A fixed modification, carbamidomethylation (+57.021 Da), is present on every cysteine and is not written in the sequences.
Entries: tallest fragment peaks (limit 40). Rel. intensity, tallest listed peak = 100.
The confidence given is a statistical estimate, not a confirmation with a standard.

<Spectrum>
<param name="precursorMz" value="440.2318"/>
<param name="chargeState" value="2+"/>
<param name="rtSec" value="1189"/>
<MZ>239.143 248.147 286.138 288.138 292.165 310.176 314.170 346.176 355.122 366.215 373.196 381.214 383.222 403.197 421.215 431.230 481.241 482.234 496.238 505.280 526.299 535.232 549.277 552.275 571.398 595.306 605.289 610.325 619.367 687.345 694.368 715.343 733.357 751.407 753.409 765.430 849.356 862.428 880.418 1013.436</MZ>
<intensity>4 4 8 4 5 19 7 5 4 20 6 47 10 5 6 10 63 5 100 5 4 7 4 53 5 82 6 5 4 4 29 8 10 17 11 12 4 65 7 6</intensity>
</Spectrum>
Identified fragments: 286.138 is internal VDA, 292.165 is y2-H2O, 310.176 is y2, 314.170 is internal VVD, 366.215 is b4-H2O, 381.214 is y3, 431.230 is precursor-H2O^2+, 481.241 is b5-H2O, 482.234 is b5-NH3, 496.238 is y4, 552.275 is b6-H2O, 595.306 is y5, 694.368 is y6, 715.343 is b7-H2O, 733.357 is b7, 751.407 is y7
Putative peptide: QGVVDAYK (confidence 0.99)
Elemental formula: C39H62N10O13; Share of listed intensity explained: 71%; Cleavages seen: 7 of 7; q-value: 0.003; From protein: Succinate--CoA ligase [ADP-forming] subunit beta (sucC, A5FHX8); Location: 339-346; Species: Flavobacterium johnsoniae; Neutral mass: 878.449 Da

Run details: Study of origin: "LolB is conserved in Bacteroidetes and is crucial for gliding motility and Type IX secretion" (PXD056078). The material is from Flavobacterium johnsoniae. The sample was digested using trypsin. Tandem mass spectra were obtained on timsTOF Pro.